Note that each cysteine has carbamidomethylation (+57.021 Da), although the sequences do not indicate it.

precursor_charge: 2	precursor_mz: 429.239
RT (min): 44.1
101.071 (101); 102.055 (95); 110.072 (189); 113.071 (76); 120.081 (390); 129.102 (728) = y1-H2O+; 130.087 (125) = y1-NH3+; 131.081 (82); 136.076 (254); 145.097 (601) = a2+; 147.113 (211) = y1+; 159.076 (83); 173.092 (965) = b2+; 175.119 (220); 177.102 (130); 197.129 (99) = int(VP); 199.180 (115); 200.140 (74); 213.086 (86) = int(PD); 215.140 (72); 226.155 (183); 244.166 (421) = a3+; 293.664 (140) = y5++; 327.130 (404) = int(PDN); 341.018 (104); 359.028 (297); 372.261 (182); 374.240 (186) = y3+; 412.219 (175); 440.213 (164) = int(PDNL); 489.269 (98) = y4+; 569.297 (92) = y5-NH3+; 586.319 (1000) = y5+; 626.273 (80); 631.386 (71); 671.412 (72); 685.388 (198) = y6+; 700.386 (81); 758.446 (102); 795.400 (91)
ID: TAVPDNLK (near certain)
PTMs: none | Molecular formula: C37H64N10O13 | Matched intensity: 62% | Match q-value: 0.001 | Protein match: Uncharacterized protein (DPMN_000739, A0A9D4MH89) | Measured neutral mass: 856.463 Da | Order not shown by the fragments: T1-A2, N6-L7

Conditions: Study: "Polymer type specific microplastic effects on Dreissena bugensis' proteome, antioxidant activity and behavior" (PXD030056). The sample material stems from Dreissena rostriformis bugensis. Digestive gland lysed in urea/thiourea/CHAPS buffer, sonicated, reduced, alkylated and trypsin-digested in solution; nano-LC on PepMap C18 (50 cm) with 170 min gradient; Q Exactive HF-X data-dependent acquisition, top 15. Conditions of this sample: material: digestive gland. Peptides were produced with trypsin as the protease. MS/MS acquired on Q Exactive HF-X.